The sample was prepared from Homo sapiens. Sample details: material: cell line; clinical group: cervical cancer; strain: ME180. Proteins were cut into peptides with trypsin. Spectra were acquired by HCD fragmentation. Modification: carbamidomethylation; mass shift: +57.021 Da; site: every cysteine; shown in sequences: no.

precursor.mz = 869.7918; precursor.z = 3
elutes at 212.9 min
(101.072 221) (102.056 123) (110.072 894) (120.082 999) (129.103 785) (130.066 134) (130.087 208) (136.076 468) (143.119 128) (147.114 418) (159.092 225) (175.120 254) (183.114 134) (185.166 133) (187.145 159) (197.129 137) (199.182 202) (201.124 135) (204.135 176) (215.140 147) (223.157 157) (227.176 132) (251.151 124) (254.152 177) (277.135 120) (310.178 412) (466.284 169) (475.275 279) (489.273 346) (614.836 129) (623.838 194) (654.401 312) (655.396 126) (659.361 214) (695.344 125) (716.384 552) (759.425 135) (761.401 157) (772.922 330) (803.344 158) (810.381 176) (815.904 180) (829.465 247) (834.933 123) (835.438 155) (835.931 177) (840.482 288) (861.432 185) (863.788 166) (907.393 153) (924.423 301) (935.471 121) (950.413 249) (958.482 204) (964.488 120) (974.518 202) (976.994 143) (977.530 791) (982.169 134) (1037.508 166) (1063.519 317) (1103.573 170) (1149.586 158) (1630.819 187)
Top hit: RVGLVEWHPTAANILFSAGYDYK [99%]
Chemical formula: C122H179N31O33 | Calculated monoisotopic mass: 2606.3282 Da | Mass error: +9.7 ppm | Explained intensity: 62% | Backbone bonds with an ion: 11 of 22 | Protein: Coronin-2A (CORO2A, Q92828) | Residues: 134-156
Annotated peaks: {"102.056": "imm E", "110.072": "imm H", "120.082": "imm F", "129.103": "y1-H2O+", "130.087": "y1-NH3+", "136.076": "imm Y", "147.114": "y1+", "159.092": "imm W", "199.182": "int. IL-CO", "227.176": "int. IL", "310.178": "y2+", "489.273": "b8++", "614.836": "b11-H2O++", "623.838": "b11++", "654.401": "b6+", "659.361": "b12++", "716.384": "b13++", "772.922": "b14++", "803.344": "y7+", "815.904": "y15++", "829.465": "b15++", "840.482": "b7+", "863.788": "precursor-H2O+++", "950.413": "y8+", "977.530": "b8+", "1063.519": "y9+", "1149.586": "b21++", "1630.819": "y15+"}